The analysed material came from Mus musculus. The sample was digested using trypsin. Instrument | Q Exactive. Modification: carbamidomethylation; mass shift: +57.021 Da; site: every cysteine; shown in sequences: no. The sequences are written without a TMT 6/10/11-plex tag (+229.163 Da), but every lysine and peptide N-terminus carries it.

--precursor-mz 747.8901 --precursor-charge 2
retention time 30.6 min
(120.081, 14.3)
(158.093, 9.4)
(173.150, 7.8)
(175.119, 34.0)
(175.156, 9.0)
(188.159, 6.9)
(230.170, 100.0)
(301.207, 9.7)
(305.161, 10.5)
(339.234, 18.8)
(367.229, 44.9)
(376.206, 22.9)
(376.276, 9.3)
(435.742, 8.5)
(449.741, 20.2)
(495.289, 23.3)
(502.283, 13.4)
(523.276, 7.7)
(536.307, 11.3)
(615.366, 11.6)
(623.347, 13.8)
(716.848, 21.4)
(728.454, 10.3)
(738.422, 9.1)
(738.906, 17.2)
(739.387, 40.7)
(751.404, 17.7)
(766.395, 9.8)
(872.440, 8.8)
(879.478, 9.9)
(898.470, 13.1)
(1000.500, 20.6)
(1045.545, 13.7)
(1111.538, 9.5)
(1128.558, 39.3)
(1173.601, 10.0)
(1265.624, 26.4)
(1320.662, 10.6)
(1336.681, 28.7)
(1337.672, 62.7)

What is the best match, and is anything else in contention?
  HQQQFFQFR (99%)

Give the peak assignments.
F immonium: 120.081
y1-NH3: 158.093
y1: 175.119
cleaved tag: 230.170
y2-NH3: 305.161
a1: 339.234
b1: 367.229
b4++: 376.206
b5++: 449.741
b2: 495.289
b6++: 523.276
b3: 623.347
precursor-NH3++: 739.387
b4: 751.404
y6: 872.440
b5: 898.470
y7: 1000.500
b6: 1045.545
y8-NH3: 1111.538
y8: 1128.558
b7: 1173.601
b8: 1320.662

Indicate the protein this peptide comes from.
Beta-galactosidase (lacZ, P00722, Escherichia coli), residues 623 to 631.

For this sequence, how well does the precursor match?
The deviation from the calculated m/z of 747.8938 is -5.0 ppm.

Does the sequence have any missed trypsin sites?
Count: 0.

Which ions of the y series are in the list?
y1, y6, y7 and y8.